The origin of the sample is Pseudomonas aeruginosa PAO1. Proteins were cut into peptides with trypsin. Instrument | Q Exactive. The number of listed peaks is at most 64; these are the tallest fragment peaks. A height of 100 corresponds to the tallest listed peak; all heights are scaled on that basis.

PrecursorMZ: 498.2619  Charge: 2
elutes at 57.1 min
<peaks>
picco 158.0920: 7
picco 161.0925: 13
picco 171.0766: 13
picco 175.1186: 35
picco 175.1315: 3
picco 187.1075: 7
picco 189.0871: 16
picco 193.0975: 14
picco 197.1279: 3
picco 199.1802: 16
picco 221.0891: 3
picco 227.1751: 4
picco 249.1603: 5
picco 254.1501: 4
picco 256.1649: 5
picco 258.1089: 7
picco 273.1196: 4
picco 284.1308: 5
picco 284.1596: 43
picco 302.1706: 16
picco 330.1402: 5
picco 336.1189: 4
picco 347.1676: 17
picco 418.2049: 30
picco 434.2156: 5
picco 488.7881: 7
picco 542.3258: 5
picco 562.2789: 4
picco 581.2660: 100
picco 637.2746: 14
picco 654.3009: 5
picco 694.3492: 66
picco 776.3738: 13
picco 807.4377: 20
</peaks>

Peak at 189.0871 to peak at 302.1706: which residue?
The peaks are 113.0835 apart, matching leucine or isoleucine (L/I) with residue mass 113.0841.

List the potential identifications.
STIIYAGDR [near certain]

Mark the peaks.
  175.1186 y(1)
  347.1676 y(3)
  418.2049 y(4)
  581.2660 y(5)
  694.3492 y(6)
  807.4377 y(7)
  189.0871 b(2)
  302.1706 b(3)
  158.0920 y(1)-NH3
  273.1196 y(2)-NH3
  330.1402 y(3)-NH3
  171.0766 b(2)-H2O
  284.1596 b(3)-H2O
  161.0925 a(2)
  199.1802 II-CO internal
  227.1751 II internal

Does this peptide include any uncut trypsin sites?
None.

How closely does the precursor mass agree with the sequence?
From the calculated m/z, 498.2615, an error of +0.9 ppm follows.